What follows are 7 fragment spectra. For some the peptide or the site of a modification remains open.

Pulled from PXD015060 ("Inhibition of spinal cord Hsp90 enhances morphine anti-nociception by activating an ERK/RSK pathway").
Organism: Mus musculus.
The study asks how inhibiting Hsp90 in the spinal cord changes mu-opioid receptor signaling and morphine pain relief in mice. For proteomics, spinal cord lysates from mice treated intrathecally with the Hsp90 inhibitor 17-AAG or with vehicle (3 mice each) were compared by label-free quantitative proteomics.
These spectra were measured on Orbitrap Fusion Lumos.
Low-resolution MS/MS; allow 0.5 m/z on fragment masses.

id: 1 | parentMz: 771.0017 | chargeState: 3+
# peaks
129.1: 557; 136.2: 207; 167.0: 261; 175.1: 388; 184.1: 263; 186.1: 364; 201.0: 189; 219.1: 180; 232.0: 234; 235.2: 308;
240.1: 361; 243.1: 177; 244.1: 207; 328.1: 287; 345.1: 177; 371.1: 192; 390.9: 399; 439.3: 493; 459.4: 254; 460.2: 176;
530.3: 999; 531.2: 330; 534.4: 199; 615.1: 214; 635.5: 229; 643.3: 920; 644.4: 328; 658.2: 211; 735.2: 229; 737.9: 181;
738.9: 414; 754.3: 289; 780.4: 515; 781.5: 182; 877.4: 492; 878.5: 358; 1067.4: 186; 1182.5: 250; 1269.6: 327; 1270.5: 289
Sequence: QMEKDET(+79.97)VSDCSPHIANIGR at M+1 (85%) / QMEKDETVS(+79.97)DCSPHIANIGR at M+1 (10%)
Too few site-determining ions to place the modification firmly.
Precursor neutral mass: 2309.983 Da (M+1 peak)
Ion assignments, assuming the first: y5 (530.3); y6 (643.3); y7 (780.4); y8 2+ (439.3); y8 (877.4); y7 2+ (390.9); y1 (175.1); y5 13C (531.2); y6 13C (644.4); y12 (1269.6); y12 13C (1270.5); y3-NH3 (328.1); y4 (459.4); y11 (1182.5); y2 (232.0); b5-NH3 (615.1); y10 2+ (534.4); b3-H2O (371.1); y10 (1067.4); y7 13C (781.5); precursor-H3PO4 3+ (737.9); b2-NH3 (243.1); y3 (345.1)

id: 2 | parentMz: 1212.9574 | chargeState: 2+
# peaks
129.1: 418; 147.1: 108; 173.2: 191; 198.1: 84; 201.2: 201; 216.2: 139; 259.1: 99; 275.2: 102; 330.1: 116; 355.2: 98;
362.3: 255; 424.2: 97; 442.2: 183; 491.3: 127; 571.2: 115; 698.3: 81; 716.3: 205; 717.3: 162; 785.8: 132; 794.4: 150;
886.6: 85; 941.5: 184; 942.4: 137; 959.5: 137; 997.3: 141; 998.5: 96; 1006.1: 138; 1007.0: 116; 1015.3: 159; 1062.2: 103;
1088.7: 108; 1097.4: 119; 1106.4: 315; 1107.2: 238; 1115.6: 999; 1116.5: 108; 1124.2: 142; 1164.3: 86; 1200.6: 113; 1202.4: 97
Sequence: AEEEGGS(+79.97)EEEGSDRS(+79.97)PQESKK (65%) / AEEEGGS(+79.97)EEEGS(+79.97)DRSPQESKK (30%) / AEEEGGSEEEGS(+79.97)DRS(+79.97)PQESKK (5%)
Too few site-determining ions to place the modification firmly.
Precursor neutral mass: 2423.900 Da
Ion assignments, assuming the first: y1-H2O (129.1); y3 (362.3); y6 (716.3); b2 (201.2); a2 (173.2); y8-H3PO4 (941.5); b4-NH3 (442.2); y14-H3PO4 2+ (794.4); y8-H3PO4 13C (942.4); y4 (491.3); b3 (330.1); y11-H3PO4 (1200.6); y1 (147.1); y2 (275.2); y6-H2O (698.3)

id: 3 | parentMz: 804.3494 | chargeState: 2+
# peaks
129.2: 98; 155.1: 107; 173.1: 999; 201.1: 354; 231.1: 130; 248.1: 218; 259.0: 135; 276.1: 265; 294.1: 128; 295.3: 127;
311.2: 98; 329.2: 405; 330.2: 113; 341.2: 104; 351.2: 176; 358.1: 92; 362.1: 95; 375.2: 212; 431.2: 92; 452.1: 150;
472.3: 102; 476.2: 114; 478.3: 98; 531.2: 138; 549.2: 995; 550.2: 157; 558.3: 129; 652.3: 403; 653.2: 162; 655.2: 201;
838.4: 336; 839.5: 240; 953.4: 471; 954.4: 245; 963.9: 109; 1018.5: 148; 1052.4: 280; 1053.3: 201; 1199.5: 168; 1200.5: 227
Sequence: S(+79.97)IQFVDWCPTGFK (99%)
Error: -3.0 ppm | Precursor neutral mass: 1606.684 Da
Ion assignments: y5 (549.2); y8 (953.4); y6 (652.3); y7 (838.4); y9 (1052.4); y2-H2O (276.1); y8 13C (954.4); b5 (655.2); y9 13C (1053.3); y3 (351.2); y10 (1199.5); y6 13C (653.2); y5 13C (550.2); y4 (452.1); y5-H2O (531.2); y2 (294.1); b3-H3PO4 (311.2); y1-H2O (129.2)

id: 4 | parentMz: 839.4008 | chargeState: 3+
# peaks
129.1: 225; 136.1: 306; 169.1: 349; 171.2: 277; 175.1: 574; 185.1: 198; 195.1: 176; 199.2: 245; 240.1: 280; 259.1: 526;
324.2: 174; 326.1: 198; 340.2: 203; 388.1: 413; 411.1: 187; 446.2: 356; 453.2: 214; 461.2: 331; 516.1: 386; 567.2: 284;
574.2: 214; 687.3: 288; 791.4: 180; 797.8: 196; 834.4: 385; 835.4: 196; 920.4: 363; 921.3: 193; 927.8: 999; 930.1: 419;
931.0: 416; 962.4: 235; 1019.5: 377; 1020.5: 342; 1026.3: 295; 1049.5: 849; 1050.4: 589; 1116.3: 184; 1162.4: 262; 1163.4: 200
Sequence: no reliable match
Precursor neutral mass: 2515.181 Da

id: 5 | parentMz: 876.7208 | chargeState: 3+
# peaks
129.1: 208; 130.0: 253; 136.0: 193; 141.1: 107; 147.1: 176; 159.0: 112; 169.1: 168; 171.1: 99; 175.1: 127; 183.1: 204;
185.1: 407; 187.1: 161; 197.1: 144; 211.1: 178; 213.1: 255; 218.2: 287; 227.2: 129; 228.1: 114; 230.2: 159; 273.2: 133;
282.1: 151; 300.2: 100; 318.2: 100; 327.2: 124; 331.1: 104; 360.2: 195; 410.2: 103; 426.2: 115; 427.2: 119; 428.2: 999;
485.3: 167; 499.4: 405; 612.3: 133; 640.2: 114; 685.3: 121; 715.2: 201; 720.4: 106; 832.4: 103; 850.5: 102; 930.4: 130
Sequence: not identified
Precursor neutral mass: 2627.141 Da

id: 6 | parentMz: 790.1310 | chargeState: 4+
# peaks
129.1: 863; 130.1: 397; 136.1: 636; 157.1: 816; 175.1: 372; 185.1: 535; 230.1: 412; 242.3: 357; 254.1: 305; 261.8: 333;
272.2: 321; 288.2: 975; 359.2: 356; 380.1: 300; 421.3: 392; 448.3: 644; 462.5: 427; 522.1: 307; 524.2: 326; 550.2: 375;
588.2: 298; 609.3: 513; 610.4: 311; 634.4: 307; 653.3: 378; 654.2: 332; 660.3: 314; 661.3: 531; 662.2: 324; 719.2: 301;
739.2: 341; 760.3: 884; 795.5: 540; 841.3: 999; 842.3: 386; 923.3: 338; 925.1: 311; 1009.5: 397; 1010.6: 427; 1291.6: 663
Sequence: none found
Precursor neutral mass: 3156.495 Da

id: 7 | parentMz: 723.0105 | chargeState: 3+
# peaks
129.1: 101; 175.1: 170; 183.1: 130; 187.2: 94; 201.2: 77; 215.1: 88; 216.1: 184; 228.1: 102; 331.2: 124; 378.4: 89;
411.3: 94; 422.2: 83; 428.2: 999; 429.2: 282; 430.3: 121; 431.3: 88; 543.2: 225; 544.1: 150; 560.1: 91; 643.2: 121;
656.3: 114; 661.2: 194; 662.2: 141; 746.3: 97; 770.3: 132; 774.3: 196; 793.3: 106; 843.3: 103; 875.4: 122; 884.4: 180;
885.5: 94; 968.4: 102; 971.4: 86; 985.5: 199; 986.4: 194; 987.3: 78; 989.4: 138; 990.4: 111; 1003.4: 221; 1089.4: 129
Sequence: KACADATLS(+79.97)QITNNIDPVGR (90%) / KACADAT(+79.97)LSQITNNIDPVGR (5%)
Too few site-determining ions to place the modification firmly.
Error: -2.0 ppm | Precursor neutral mass: 2166.010 Da
Ion assignments, assuming the first: y4 (428.2); y4 13C (429.2); y5 (543.2); y9 (985.5); b8 (774.3); b7 (661.2); y8 (884.4); y1 (175.1); y7 (770.3); b2-NH3 (183.1); y3 or b7 2+ (331.2); b7-H2O (643.2); y6 (656.3); b9-H3PO4 (843.3); b18 2+ or y9-NH3 (968.4); a8 (746.3); y8 13C (885.5); b6 (560.1); b10-H3PO4 (971.4); b9-H3PO4 2+ (422.2)